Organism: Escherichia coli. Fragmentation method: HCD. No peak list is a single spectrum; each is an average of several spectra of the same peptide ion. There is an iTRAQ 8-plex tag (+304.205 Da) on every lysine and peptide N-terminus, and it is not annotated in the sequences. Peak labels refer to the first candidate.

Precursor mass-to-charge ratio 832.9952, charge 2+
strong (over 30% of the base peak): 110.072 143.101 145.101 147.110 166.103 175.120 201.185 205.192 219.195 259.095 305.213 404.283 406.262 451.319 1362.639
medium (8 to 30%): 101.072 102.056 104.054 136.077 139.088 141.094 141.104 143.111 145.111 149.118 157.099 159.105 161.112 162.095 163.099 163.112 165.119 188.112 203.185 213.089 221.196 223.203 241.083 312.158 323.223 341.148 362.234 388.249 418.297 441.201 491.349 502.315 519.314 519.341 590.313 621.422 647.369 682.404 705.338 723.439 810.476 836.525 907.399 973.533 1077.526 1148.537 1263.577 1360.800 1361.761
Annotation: immonium Q at 101.072; immonium Y at 136.077; whole tag at 305.213; b1 at 406.262; y1 at 451.319; a2 at 491.349; b2 at 519.341; b3 at 682.404; b4 at 810.476; b5 at 973.533
Best candidate: TIYQYLQK
Certainty: 90%
Next best: none in contention
Modifications: only the fixed ones
Theoretical neutral mass: 1663.9759 Da
Share of listed intensity explained: 16%
Bond coverage: 6 of 7
From protein: Phosphoadenosine 5'-phosphosulfate reductase (cysH, P17854)
Position in protein: 189-196